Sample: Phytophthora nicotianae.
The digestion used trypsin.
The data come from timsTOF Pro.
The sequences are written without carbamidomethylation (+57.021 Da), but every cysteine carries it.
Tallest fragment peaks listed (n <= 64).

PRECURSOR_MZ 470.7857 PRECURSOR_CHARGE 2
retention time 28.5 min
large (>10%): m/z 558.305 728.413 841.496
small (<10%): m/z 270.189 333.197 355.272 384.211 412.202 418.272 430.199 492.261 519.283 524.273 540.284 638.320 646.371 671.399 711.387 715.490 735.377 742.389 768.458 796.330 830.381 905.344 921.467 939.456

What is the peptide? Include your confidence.
VIGIPQWK
Est. probability: 0.99
Other candidates: nothing close

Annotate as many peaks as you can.
m/z 728.413: y6
m/z 558.305: y4
m/z 841.496: y7
m/z 333.197: y2
m/z 671.399: y5
m/z 412.202: int PQW
m/z 711.387: y6-NH3

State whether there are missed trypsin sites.
Zero.

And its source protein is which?
Tyrosinase copper-binding domain-containing protein (L917_02739, W2LV84), residues 489 to 496 (other genes whose proteins hold it: 6).